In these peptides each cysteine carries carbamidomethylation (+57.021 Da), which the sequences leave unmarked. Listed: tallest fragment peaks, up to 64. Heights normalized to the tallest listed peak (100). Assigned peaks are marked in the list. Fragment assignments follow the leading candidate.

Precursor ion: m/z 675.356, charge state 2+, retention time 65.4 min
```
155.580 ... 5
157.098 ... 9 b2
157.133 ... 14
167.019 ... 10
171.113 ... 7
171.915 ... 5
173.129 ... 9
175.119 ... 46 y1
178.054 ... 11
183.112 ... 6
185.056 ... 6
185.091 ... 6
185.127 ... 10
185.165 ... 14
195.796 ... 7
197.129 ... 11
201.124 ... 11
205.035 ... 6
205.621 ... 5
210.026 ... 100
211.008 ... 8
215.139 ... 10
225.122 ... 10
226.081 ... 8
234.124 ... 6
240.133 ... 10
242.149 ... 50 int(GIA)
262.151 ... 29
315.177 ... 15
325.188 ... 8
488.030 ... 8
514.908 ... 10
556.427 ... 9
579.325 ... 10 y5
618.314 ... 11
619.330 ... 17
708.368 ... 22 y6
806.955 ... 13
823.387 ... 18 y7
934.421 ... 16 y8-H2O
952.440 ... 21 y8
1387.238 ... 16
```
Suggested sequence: GVLKEDEGIAYR, probability 50%; else GVLKEDEGLAYR, probability 50%

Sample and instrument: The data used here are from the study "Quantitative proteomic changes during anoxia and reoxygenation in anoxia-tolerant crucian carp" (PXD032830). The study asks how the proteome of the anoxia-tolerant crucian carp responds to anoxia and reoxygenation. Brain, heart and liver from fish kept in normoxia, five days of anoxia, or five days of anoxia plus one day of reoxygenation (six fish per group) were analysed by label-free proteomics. Tissue lysis, acetone precipitation, reduction and alkylation, trypsin digestion, ZipTip C18 cleanup; nano-LC on a 50 cm PepMap C18 column with a Q Exactive, data-dependent top-10 HCD, label-free quantification. Sample conditions: organism: Carassius carassius. Proteins were subjected to digestion with trypsin. Spectra were acquired on Q Exactive.